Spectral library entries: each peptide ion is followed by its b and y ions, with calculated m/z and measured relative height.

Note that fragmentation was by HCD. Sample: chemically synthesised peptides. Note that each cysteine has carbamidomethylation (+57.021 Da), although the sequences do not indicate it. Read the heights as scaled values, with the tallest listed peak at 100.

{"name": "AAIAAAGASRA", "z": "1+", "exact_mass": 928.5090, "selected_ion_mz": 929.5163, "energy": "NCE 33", "peaks": [[246.156, 2.0, "y(2)"], [256.166, 12.0, "b(3)"], [327.203, 18.0, "b(4)"], [333.188, 4.0, "y(3)"], [398.240, 18.0, "b(5)"], [404.225, 2.0, "y(4)"], [461.247, 5.0, "y(5)"], [469.277, 10.0, "b(6)"], [526.298, 14.0, "b(7)"], [532.284, 4.0, "y(6)"], [597.336, 7.0, "b(8)"], [603.321, 4.0, "y(7)"], [674.358, 3.0, "y(8)"], [684.367, 3.0, "b(9)"], [787.442, 1.0, "y(9)"], [840.469, 19.0, "b(10)"], [858.479, 100.0, "y(10)"]]}

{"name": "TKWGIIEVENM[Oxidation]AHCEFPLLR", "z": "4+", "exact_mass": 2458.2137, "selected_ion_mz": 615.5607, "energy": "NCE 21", "peaks": [[175.119, 2.0, "y(1)"], [230.150, 21.0, "b(2)"], [249.674, 7.0, "y(4)^2"], [293.671, 2.0, "b(5)^2"], [323.208, 2.0, "y(5)^2"], [350.213, 16.0, "b(6)^2"], [414.734, 30.0, "b(7)^2"], [416.229, 3.0, "b(3)"], [464.269, 9.0, "b(8)^2"], [468.557, 3.0, "y(11)^3"], [498.340, 25.0, "y(4)"], [511.571, 7.0, "y(12)^3"], [528.790, 10.0, "b(9)^2"], [536.274, 3.0, "y(8)^2"], [544.594, 35.0, "y(13)^3"], [571.792, 14.0, "y(9)^2"], [586.335, 55.0, "b(5)"], [587.608, 6.0, "y(14)^3"], [605.612, 5.0, "b(15)^3"], [625.303, 21.0, "y(15)^3"], [645.310, 11.0, "y(10)^2"], [645.408, 3.0, "y(5)"], [654.634, 4.0, "b(16)^3"], [659.329, 3.0, "b(11)^2"], [699.419, 22.0, "b(6)"], [702.332, 66.0, "y(11)^2"], [744.031, 21.0, "y(18)^3"], [763.377, 3.0, "b(13)^2"], [766.853, 100.0, "y(12)^2"], [786.729, 3.0, "y(19)^3"], [816.387, 88.0, "y(13)^2"], [828.461, 36.0, "b(7)"], [843.392, 2.0, "b(14)^2"], [880.908, 74.0, "y(14)^2"], [907.914, 8.0, "b(15)^2"], [927.530, 5.0, "b(8)"], [934.482, 2.0, "y(7)"], [937.450, 11.0, "y(15)^2"], [981.448, 4.0, "b(16)^2"]]}

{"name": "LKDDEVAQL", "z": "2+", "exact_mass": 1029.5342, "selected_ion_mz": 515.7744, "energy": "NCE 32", "peaks": [[132.102, 61.0, "y(1)"], [242.186, 13.0, "b(2)"], [260.160, 25.0, "y(2)"], [301.145, 3.0, "b(5)^2"], [331.198, 9.0, "y(3)"], [350.679, 7.0, "b(6)^2"], [357.213, 12.0, "b(3)"], [386.198, 6.0, "b(7)^2"], [472.240, 16.0, "b(4)"], [601.283, 52.0, "b(5)"], [700.351, 100.0, "b(6)"], [771.388, 59.0, "b(7)"], [899.447, 28.0, "b(8)"], [917.457, 7.0, "y(8)"]]}

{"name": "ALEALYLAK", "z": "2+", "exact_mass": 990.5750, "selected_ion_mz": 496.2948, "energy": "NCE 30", "peaks": [[147.113, 10.0, "y(1)"], [185.128, 76.0, "b(2)"], [218.150, 21.0, "y(2)"], [304.194, 2.0, "y(5)^2"], [314.171, 26.0, "b(3)"], [331.234, 27.0, "y(3)"], [385.208, 7.0, "b(4)"], [460.776, 4.0, "y(8)^2"], [494.297, 27.0, "y(4)"], [498.292, 3.0, "b(5)"], [607.381, 18.0, "y(5)"], [661.356, 4.0, "b(6)"], [678.419, 47.0, "y(6)"], [807.461, 100.0, "y(7)"], [920.545, 3.0, "y(8)"]]}